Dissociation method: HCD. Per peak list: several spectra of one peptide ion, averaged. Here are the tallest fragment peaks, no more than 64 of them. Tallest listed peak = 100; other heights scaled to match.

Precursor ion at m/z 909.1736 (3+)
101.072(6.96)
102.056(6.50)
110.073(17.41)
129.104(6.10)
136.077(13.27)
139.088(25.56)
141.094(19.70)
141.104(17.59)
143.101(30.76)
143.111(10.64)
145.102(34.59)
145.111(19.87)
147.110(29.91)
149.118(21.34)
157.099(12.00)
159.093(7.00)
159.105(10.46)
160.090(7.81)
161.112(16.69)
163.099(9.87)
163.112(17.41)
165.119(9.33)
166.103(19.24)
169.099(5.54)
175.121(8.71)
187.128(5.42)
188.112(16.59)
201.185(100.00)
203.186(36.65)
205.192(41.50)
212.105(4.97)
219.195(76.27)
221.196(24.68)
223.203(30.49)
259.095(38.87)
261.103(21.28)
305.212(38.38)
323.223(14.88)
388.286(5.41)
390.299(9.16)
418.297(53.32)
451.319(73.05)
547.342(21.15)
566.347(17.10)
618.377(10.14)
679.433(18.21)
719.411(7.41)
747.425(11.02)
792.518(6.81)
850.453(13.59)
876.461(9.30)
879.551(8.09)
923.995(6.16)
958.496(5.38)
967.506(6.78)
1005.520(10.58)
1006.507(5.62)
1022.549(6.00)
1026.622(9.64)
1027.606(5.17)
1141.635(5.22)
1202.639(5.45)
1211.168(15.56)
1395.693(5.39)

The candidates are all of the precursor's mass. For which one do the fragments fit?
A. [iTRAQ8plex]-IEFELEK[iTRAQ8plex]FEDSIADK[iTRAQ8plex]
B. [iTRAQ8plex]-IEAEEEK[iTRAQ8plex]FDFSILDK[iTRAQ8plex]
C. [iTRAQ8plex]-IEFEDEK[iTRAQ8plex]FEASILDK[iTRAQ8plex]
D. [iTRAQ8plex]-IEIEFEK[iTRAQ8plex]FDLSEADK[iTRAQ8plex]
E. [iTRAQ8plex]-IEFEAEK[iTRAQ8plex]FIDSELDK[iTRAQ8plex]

B fits best. Ion matches (b and y): 4 for A, 17 for B, 9 for C, 4 for D and 5 for E.

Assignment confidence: 0.99
Peak identities: 451.319 is y1 | 566.347 is y2 | 679.433 is y3 | 792.518 is y4 | 879.551 is y5 | 1026.622 is y6 | 1141.635 is y7 | 418.297 is b1 | 547.342 is b2 | 618.377 is b3 | 747.425 is b4 | 876.461 is b5 | 1005.520 is b6 | 719.411 is b7++ | 850.453 is b9++ | 923.995 is b10++ | 967.506 is b11++ | 958.496 is b11-H2O++ | 390.299 is a1 | 102.056 is imm E | 305.212 is cleaved tag | 1006.507 is b6 13C